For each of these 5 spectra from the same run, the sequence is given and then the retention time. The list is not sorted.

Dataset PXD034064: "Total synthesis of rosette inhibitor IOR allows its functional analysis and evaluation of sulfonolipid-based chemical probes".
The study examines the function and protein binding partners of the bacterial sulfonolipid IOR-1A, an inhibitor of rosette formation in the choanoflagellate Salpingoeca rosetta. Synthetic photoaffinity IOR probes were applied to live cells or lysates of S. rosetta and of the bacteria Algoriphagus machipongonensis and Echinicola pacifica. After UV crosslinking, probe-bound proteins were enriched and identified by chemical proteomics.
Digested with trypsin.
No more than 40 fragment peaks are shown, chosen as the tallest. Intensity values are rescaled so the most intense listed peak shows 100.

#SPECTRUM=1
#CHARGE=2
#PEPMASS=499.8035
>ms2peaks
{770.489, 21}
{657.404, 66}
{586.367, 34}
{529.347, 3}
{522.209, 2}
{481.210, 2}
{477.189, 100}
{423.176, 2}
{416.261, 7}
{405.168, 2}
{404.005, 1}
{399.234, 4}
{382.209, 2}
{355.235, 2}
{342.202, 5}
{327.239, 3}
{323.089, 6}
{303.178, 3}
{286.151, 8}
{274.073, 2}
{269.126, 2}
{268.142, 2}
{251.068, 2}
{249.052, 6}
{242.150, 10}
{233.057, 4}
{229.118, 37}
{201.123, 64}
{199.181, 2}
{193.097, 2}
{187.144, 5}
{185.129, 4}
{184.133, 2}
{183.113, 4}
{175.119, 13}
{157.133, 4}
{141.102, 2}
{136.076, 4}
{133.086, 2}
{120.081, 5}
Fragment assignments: 175.12 = y1+ +R; 303.18 = y2+ +Q; 416.26 = y3+ +L; 529.35 = y4+ +L; 586.37 = y5+ +G; 657.40 = y6+ +A; 770.49 = y7+ +I; 229.12 = b2+ +DL; 342.20 = b3+ +I; 286.15 = y2-NH3+; 399.23 = y3-NH3+; 201.12 = a2+; 157.13 = internal-IA-CO; 185.13 = internal-IA; 242.15 = internal-LQ; 355.24 = internal-LLQ
Proposed sequence: DLIAGLLQR
ID confidence: 0.99
Retention time: 75.1 min

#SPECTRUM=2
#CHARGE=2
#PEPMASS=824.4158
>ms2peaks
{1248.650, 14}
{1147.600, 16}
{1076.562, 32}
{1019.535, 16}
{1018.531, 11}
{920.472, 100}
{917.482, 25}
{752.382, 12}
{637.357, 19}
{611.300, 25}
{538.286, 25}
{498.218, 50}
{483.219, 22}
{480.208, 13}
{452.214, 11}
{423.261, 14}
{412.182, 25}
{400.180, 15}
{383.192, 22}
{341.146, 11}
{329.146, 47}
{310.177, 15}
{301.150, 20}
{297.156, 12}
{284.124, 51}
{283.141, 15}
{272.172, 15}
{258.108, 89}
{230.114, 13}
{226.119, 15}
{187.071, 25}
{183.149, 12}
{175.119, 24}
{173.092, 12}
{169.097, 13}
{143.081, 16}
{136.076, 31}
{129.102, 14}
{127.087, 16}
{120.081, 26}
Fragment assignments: 310.18 = y2+ +YK; 423.26 = y3+ +L; 538.29 = y4+ +D; 637.36 = y5+ +V; 752.38 = y6+ +D; 920.47 = y8+ +PA; 1019.54 = y9+ +V; 1076.56 = y10+ +G; 1147.60 = y11+ +A; 1248.65 = y12+ +T; 187.07 = b2+ +AD; 258.11 = b3+ +A; 329.15 = b4+ +A; 400.18 = b5+ +A; 129.10 = y1-H2O+; 483.22 = b6-H2O+; 230.11 = a3+; 301.15 = a4+; 143.08 = internal-AA; 169.10 = internal-PA; 173.09 = internal-AT; 284.12 = internal-PAD; 383.19 = internal-VPAD; 498.22 = internal-PADVD; 611.30 = internal-PADVDL; 136.08 = Imm-Y
Proposed sequence: ADAAATAGVPADVDLYK
ID confidence: 0.99
Retention time: 59.6 min

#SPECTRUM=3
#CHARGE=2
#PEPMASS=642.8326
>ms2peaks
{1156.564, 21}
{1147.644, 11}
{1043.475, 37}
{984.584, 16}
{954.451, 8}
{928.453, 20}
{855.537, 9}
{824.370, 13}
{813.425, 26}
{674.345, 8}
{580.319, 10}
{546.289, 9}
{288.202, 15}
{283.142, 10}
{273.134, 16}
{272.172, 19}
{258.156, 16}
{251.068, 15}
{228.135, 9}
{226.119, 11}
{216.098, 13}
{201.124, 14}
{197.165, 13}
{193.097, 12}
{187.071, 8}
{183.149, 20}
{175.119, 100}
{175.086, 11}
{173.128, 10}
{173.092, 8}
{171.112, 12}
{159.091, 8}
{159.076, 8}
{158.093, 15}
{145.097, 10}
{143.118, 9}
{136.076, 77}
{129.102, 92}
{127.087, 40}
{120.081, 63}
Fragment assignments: 175.12 = y1+ +R; 813.43 = y7+; 928.45 = y8+ +D; 1043.48 = y9+ +D; 1156.56 = y10+ +L; 158.09 = y1-NH3+; 258.16 = y2-H2O+; 120.08 = Imm-F; 136.08 = Imm-Y
Proposed sequence: KLDDGGFYITR
ID confidence: 0.99
Retention time: 49.0 min

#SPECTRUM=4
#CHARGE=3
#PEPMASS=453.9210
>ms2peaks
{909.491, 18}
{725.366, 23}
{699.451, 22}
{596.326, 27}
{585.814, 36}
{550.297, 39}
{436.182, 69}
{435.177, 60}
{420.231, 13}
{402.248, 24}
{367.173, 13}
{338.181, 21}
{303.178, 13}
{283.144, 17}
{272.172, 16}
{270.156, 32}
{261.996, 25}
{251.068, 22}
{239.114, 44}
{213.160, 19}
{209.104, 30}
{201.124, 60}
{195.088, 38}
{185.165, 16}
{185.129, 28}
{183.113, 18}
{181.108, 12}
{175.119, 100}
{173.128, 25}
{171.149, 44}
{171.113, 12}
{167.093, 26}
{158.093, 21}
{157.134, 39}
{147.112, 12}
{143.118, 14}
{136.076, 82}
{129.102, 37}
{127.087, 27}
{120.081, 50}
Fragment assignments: 175.12 = y1+ +R; 303.18 = y2+ +Q; 402.25 = y3+ +V; 270.16 = y4++ +H; 596.33 = y5+ +G; 725.37 = y6+ +E; 909.49 = y8+ +AL; 239.11 = b2+ +TH; 338.18 = b3+ +V; 158.09 = y1-NH3+
Proposed sequence: THVLALEGHVQR
ID confidence: 0.99
Retention time: 28.7 min

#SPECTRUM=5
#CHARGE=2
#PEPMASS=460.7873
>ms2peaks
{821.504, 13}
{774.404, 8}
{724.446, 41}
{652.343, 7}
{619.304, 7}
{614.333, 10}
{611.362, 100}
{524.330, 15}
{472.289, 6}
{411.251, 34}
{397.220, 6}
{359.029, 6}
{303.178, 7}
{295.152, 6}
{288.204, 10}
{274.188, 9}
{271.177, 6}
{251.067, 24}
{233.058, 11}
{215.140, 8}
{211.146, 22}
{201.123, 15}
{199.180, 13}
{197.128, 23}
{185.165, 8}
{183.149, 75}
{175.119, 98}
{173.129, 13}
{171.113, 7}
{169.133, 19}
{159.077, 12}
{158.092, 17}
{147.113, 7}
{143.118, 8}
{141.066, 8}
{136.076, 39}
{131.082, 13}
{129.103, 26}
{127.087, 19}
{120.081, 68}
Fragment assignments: 175.12 = y1+ +R; 411.25 = y3+ +VH; 524.33 = y4+ +I; 611.36 = y5+ +S; 724.45 = y6+ +I; 821.50 = y7+ +P; 197.13 = b2+ +VP; 158.09 = y1-NH3+; 295.15 = y2-NH3+; 169.13 = a2+; 173.13 = internal-IS-CO; 183.15 = internal-PI-CO; 201.12 = internal-IS; 211.15 = internal-PI
Proposed sequence: VPISIVHR
ID confidence: 0.99
Retention time: 35.0 min